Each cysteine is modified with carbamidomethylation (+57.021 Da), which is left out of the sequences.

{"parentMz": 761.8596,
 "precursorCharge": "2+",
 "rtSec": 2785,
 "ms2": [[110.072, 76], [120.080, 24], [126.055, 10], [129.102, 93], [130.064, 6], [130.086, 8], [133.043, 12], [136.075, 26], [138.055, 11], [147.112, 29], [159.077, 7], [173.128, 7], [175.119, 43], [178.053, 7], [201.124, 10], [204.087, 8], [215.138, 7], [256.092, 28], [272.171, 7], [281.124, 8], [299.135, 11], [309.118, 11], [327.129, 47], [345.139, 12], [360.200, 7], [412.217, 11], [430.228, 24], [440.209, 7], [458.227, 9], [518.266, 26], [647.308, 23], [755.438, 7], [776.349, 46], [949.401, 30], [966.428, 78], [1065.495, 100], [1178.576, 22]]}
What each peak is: {"a2+": 159.08, "y1+": 175.12, "b3-H2O+": 256.09, "b4-H2O+": 327.13, "b4+": 345.14, "y3+": 360.20, "a5+": 430.23, "b5-H2O+": 440.21, "b5+": 458.23, "y5+": 518.27, "y6+": 647.31, "y7+": 776.35, "y8-NH3+": 949.40, "y8+": 966.43, "y9+": 1065.50, "y10+": 1178.58}
Putative IDs:
1. EGSAIVW[Trp->Kynurenin]EEGTGQR (prob. 90%)
Monoisotopic mass: 1521.7060 Da
Precursor mass error: -0.9 ppm
Backbone bonds with an ion: 8 of 13
Residues whose order the peaks leave open: E1-A4, G10-T11, G12-Q13

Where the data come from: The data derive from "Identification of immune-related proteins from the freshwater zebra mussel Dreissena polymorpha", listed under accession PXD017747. Source organism: Dreissena polymorpha. Enzymatic digestion was performed using trypsin. Measured on Q Exactive HF.